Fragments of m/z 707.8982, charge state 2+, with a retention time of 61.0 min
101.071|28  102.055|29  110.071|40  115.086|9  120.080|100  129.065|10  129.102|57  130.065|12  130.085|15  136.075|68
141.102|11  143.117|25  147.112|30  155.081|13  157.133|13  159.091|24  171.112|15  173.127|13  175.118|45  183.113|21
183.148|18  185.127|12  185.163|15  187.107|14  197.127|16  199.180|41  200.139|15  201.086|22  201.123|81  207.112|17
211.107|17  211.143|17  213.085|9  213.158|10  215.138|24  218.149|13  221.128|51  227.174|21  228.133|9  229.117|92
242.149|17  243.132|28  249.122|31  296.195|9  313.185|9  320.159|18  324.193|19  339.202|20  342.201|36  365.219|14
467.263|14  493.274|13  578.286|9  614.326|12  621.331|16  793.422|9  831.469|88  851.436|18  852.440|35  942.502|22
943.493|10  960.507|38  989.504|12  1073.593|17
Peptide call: EVLIEPLQQFAK (prob. 0.99)
PTMs: none
Intensity explained: 60%
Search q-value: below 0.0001
Protein's organism: Phaeodactylum tricornutum
Measured neutral mass: 1413.782 Da
Fragment matches:
101.071|28[imm. Q]  102.055|29[a1]  110.071|40[unassigned]  115.086|9[unassigned]  120.080|100[imm. F]  129.065|10[unassigned]  129.102|57[y1-H2O]  130.065|12[unassigned]  130.085|15[y1-NH3]  136.075|68[unassigned]
141.102|11[unassigned]  143.117|25[unassigned]  147.112|30[y1]  155.081|13[unassigned]  157.133|13[unassigned]  159.091|24[unassigned]  171.112|15[unassigned]  173.127|13[unassigned]  175.118|45[unassigned]  183.113|21[unassigned]
183.148|18[internal-PL-CO]  185.127|12[unassigned]  185.163|15[internal-VL-CO]  187.107|14[unassigned]  197.127|16[unassigned]  199.180|41[internal-LI-CO]  200.139|15[y2-H2O]  201.086|22[unassigned]  201.123|81[a2]  207.112|17[unassigned]
211.107|17[b2-H2O]  211.143|17[internal-PL]  213.085|9[unassigned]  213.158|10[internal-VL]  215.138|24[internal-IE-CO]  218.149|13[y2]  221.128|51[unassigned]  227.174|21[internal-LI]  228.133|9[unassigned]  229.117|92[b2]
242.149|17[internal-LQ]  243.132|28[internal-IE]  249.122|31[unassigned]  296.195|9[unassigned]  313.185|9[unassigned]  320.159|18[unassigned]  324.193|19[b3-H2O]  339.202|20[internal-PLQ]  342.201|36[b3]  365.219|14[y3]
467.263|14[unassigned]  493.274|13[y4]  578.286|9[unassigned]  614.326|12[internal-PLQQF]  621.331|16[y5]  793.422|9[unassigned]  831.469|88[y7]  851.436|18[unassigned]  852.440|35[unassigned]  942.502|22[y8-H2O]
943.493|10[unassigned]  960.507|38[y8]  989.504|12[unassigned]  1073.593|17[y9]

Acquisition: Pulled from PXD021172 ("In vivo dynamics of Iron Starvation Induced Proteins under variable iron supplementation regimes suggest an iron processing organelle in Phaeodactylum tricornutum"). The specimen is from Phaeodactylum tricornutum. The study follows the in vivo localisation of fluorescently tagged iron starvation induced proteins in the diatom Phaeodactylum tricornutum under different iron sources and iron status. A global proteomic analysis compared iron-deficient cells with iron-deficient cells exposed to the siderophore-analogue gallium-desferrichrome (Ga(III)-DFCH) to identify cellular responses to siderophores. The sample: material: cells. The proteins underwent trypsin digestion. The measurements were made on Q Exactive Plus.